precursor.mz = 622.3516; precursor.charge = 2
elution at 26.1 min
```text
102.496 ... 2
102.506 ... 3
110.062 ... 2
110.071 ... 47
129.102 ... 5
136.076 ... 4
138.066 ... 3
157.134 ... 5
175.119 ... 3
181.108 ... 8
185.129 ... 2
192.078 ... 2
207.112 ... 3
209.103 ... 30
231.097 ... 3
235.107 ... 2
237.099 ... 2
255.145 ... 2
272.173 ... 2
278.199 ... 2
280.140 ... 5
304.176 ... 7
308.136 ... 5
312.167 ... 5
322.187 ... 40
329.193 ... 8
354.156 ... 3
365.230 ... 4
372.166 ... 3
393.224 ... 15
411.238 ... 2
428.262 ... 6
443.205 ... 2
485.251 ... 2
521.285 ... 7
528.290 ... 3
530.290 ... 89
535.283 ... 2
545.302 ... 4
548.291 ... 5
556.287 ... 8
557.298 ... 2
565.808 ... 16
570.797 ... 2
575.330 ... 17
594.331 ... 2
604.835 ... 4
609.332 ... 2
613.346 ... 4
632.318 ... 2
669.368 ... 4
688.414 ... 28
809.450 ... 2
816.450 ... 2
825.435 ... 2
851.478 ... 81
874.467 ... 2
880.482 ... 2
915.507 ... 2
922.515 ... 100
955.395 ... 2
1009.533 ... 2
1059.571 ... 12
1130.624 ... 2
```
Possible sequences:
  LAHAYLFVGPR	99%
Calculated mass: 1242.6873 Da; Mass error: +1.1 ppm; Cleavages seen: 10 of 10; Protein match: DNA polymerase III subunit gamma/tau (dnaX, B2URG8); Residues: 37-47; Organism: Akkermansia muciniphila; Precursor neutral mass: 1242.689 Da; Order not shown by the fragments: none
Peak labels:
| m/z | ion |
|---|---|
| 922.52 | y8+ |
| 530.29 | y9++ |
| 851.48 | y7+ |
| 110.07 | immonium H |
| 322.19 | b3+ |
| 209.10 | int. AH |
| 688.41 | y6+ |
| 575.33 | y5+ |
| 565.81 | y10++ |
| 393.22 | b4+ |
| 1059.57 | y9+ |
| 181.11 | int. AH-CO |
| 329.19 | y3+ |
| 556.29 | b5+ |
| 304.18 | b3-H2O+ |
| 428.26 | y4+ |
| 312.17 | y3-NH3+ |
| 280.14 | int. AHA |
| 157.13 | a2+ |
| 136.08 | immonium Y |
| 669.37 | b6+ |
| 365.23 | a4+ |
| 613.35 | precursor-H2O++ |
| 372.17 | int. HAY |
| 528.29 | a5+ |
| 175.12 | y1+ |
| 207.11 | int. AY-CO |
| 255.15 | y2-NH3+ |
| 816.45 | b7+ |
| 485.25 | int. HAYL |
| 1130.62 | y10+ |
| 235.11 | int. AY |
| 185.13 | b2+ |
| 557.30 | y10-NH3++ |
| 443.21 | int. AHAY |
| 411.24 | y4-NH3+ |
| 272.17 | y2+ |
| 915.51 | b8+ |

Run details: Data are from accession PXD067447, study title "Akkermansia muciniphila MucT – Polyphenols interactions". Material from Akkermansia muciniphila ATCC BAA-835 was analysed. Experimental condition: strain: MucT (ATCC BAA-835); material: cells; medium: basal medium; treatment: vehicle control; time: 12 h. Enzyme: trypsin. Instrument used: Orbitrap Exploris 480. Fragmentation used: HCD.